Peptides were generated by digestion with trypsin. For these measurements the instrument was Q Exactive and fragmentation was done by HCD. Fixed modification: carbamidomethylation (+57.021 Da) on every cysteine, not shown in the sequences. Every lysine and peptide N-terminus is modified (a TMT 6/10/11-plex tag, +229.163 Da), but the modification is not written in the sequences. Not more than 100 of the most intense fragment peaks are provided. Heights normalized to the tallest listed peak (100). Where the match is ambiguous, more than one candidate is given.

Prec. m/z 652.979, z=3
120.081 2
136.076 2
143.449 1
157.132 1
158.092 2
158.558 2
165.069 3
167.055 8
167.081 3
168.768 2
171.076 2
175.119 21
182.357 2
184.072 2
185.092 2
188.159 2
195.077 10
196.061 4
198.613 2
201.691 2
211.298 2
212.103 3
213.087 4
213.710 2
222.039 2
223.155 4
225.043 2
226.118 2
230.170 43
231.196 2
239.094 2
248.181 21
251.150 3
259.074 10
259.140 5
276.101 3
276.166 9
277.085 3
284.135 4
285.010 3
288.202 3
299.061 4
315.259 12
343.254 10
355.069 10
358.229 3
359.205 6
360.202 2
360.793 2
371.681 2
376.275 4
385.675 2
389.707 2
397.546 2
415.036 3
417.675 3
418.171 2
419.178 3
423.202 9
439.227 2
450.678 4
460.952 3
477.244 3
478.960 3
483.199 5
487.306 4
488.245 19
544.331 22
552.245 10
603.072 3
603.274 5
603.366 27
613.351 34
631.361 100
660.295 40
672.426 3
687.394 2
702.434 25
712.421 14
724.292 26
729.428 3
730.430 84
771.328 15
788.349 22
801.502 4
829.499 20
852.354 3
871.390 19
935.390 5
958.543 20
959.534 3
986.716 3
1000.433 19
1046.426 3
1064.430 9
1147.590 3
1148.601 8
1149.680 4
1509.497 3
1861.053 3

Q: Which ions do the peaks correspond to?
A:
175.12	y1 +R
276.17	y2 +T
423.20	y3 +M(+15.99)
212.10	y3++
552.25	y4 +E
724.29	y6 +GD
852.35	y7 +Q
343.25	b1 +I
487.31	b3 +SG
544.33	b4 +G
631.36	b5 +S
730.43	b6 +V
829.50	b7 +V
958.54	b8 +E
158.09	y1-NH3
259.14	y2-NH3
359.21	y3-CH4SO
488.25	y4-CH4SO
603.27	y5-CH4SO
660.30	y6-CH4SO
788.35	y7-CH4SO
417.68	y7-H2O++
935.39	y8-CH4SO
1064.43	y9-CH4SO
613.35	b5-H2O
712.42	b6-H2O
315.26	a1
603.37	a5
702.43	a6
801.50	a7
259.07	int EM(+15.99)-H2O
276.10	int M(+15.99)Q
277.09	int EM(+15.99)
230.17	tag ion

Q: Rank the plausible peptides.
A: ISGGSVVEM(+15.99)QGDEM(+15.99)TR - 0.99

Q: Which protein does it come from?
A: Isocitrate dehydrogenase [NADP] cytoplasmic (IDH1, O75874), residues 5 to 20.

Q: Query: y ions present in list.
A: y1, y2, y3, y4, y6 and y7.

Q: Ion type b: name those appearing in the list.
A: b1, b3, b4, b5, b6, b7 and b8.